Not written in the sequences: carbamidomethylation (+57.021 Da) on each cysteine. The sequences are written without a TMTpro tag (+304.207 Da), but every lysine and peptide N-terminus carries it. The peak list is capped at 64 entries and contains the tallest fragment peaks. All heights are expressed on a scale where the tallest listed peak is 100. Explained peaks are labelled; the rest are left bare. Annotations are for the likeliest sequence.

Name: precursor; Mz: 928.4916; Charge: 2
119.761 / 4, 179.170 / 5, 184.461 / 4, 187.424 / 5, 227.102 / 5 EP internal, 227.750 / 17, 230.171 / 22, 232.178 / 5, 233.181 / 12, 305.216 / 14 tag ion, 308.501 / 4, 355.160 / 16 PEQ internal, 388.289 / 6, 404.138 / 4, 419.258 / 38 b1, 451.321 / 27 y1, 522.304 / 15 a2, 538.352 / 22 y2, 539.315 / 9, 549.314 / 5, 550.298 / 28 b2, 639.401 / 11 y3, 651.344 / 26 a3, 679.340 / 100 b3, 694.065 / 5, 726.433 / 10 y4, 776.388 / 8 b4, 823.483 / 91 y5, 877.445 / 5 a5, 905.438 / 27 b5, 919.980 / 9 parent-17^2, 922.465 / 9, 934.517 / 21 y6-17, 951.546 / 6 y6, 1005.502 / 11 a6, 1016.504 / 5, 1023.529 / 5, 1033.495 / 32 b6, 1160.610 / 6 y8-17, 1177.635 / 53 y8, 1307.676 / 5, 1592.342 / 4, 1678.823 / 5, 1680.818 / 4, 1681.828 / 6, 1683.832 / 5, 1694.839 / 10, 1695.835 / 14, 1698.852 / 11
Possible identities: {"NMEPEQPSTSK": "very strong, 99%"}
Chemical formula: C66[13C]14H132N16[15N]4O27S | Calculated monoisotopic mass: 1854.9643 Da | Error: +2.4 ppm | Backbone bonds with an ion: 10 of 10 | Protein: Cell death regulator Aven (AVEN, Q9NQS1) | Precursor neutral mass: 1854.969 Da | Residues the ladder does not order: none

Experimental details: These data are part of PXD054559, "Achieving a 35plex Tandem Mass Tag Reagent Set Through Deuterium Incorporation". Taxon: Homo sapiens. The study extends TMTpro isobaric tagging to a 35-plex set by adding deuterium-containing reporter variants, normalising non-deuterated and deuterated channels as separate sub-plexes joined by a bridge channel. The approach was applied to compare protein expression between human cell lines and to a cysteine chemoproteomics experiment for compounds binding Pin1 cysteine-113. The sample: material: cells. The peptides come from proteins digested with trypsin. Fragmentation by HCD.